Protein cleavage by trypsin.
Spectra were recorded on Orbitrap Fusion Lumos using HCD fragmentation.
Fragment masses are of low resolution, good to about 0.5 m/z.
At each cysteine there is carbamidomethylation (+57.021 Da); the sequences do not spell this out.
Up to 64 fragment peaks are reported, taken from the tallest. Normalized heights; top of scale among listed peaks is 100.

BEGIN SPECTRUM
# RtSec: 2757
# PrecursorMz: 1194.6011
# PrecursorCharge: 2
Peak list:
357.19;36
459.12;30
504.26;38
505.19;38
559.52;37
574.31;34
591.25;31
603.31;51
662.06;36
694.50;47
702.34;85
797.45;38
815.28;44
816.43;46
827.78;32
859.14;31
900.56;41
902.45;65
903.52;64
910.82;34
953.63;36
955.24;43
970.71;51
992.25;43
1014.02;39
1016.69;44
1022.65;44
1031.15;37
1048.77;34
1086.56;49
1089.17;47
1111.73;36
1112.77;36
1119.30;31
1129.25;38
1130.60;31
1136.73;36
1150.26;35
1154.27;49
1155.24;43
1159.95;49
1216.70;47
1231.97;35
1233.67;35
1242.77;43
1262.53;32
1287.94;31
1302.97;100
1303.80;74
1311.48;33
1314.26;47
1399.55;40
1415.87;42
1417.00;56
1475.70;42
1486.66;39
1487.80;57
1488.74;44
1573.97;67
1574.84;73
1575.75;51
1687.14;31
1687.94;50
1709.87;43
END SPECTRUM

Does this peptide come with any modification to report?
Negative.

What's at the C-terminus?
K, that is, lysine.

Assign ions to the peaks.
504.26 [y4], 603.31 [y5 +V], 1302.97 [y12], 1415.87 [y13 +I], 1573.97 [y15 +SA], 1687.14 [y16 +L], 459.12 [b5], 574.31 [b6 +D], 357.19 [y3-H2O], 702.34 [b7 or y6], 815.28 [b8 or y7], 902.45 [b9 or y8], 1086.56 [b11 or y10], 1486.66 [b15 or y14], 1303.80 [y12 iso1], 1574.84 [y15 iso1]

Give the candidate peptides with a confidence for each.
SGDAQDQLSAISEALSLVVENNK
Chance of being right: 0.99

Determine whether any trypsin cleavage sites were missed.
Missed cleavages: none.

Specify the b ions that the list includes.
b5 and b6.

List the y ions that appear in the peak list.
y4, y5, y12, y13, y15 and y16.

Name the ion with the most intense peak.
m/z 1302.97, ion y12, the last 12 residues (SEALSLVVENNK), charge 1+.